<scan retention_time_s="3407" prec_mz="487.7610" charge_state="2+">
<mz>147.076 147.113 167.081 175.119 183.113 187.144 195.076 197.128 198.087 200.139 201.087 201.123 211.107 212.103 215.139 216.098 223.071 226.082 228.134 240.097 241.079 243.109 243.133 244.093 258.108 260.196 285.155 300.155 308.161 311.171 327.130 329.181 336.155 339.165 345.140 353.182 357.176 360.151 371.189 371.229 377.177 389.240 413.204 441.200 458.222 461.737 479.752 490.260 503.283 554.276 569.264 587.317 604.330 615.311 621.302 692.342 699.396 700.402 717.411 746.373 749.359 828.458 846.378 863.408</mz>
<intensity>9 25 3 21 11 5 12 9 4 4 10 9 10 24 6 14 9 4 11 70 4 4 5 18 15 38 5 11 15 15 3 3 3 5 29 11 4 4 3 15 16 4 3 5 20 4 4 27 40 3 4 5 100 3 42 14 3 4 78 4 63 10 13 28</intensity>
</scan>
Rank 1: EQLTNELK - secure, 99%
Mods: none
Chemical formula: C41H71N11O16
Bond coverage: 6 of 7
From protein: ABC-type antimicrobial peptide transporter, permease component (Bd1112, Q6MNW8)
Location: 230-237
Measured neutral mass: 973.507 Da
Peak annotations: 147.113 -> y1; 187.144 -> LT-CO internal; 197.128 -> LT-H2O internal; 198.087 -> TN-H2O internal; 215.139 -> LT internal; 216.098 -> TN internal; 226.082 -> NE-H2O internal; 240.097 -> b2-H2O; 241.079 -> b2-NH3; 243.133 -> EL internal; 244.093 -> NE internal; 258.108 -> b2; 260.196 -> y2; 311.171 -> LTN-H2O internal; 327.130 -> TNE-H2O internal; 329.181 -> LTN internal; 339.165 -> NEL-H2O internal; 345.140 -> TNE internal; 353.182 -> b3-H2O; 357.176 -> NEL internal; 371.189 -> b3; 371.229 -> y3-H2O; 389.240 -> y3; 458.222 -> LTNE internal; 503.283 -> y4; 604.330 -> y5; 699.396 -> y6-H2O; 717.411 -> y6
Looks chimeric with: LNGAMISDR (2+), giving 175.119 -> y1; 228.134 -> b2; 285.155 -> b3; 377.177 -> y3; 490.260 -> y4; 621.302 -> y5; 692.342 -> y6; 749.359 -> y7

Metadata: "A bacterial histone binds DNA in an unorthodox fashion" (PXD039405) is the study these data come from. Sample details: organism: Bdellovibrio bacteriovorus; material: cells; extract: whole cell extract; method: Q Exactive, HCD, 120 min gradient. The digesting enzyme was trypsin. Fragmented by HCD.